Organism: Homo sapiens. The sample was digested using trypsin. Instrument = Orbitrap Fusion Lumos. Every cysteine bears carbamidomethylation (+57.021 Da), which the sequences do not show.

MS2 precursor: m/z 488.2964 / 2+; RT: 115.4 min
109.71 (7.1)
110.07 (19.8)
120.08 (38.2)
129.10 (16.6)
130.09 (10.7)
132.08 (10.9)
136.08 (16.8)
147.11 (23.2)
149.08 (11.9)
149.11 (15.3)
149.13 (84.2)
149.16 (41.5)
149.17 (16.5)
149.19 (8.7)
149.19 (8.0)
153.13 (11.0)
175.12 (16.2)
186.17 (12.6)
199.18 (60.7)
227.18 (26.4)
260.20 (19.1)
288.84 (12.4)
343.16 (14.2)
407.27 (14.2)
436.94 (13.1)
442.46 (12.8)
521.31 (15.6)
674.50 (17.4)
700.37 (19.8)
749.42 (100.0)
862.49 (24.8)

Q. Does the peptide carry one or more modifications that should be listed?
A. No reportable modification.

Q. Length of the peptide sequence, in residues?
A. 8 amino acid residues.

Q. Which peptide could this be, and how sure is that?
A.
  LLLDNFLK (confident)

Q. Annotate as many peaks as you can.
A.
120.08  imm F
129.10  y(1)-H2O
130.09  y(1)-NH3
147.11  y(1)
199.18  a(2)
227.18  b(2)
260.20  y(2)
521.31  y(4)
749.42  y(6)

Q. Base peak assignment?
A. m/z: 749.42 | Ion: y(6) | Description: the last 6 residues (LDNFLK), charge 1+